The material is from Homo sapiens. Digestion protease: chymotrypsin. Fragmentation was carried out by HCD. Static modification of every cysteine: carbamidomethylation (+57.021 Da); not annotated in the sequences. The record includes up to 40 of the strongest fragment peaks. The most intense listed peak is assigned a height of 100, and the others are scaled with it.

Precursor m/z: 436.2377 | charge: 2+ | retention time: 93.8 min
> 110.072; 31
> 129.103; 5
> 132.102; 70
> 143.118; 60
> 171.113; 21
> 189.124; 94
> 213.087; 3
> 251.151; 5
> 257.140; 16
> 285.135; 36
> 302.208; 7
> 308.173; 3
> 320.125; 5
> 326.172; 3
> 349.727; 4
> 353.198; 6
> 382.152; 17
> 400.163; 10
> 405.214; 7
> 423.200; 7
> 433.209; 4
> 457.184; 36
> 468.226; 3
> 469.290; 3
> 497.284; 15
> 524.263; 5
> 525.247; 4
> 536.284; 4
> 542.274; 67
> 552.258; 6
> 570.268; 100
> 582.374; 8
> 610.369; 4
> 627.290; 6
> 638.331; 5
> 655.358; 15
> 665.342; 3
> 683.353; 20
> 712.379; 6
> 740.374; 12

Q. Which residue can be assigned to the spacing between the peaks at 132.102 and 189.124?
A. The peaks are 57.022 apart, matching glycine (G) with residue mass 57.021.

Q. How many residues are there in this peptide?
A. The peptide is 8 residues long.

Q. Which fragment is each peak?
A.
110.072  imm H
132.102  y1
171.113  y2-H2O
189.124  y2
257.140  a2
285.135  b2
302.208  y3
320.125  FDG internal
382.152  b3-H2O
400.163  b3
433.209  FDGI internal
457.184  b4
542.274  a5
552.258  b5-H2O
570.268  b5
655.358  a6
665.342  b6-H2O
683.353  b6
712.379  a7
740.374  b7

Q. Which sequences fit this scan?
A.
1. HFDGILGL (0.99)

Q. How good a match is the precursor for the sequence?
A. The theoretical value, m/z 436.2373, yields a relative error of +1.0 ppm.

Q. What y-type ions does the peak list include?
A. y1, y2 and y3.

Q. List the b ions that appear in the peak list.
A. b2, b3, b4, b5, b6 and b7.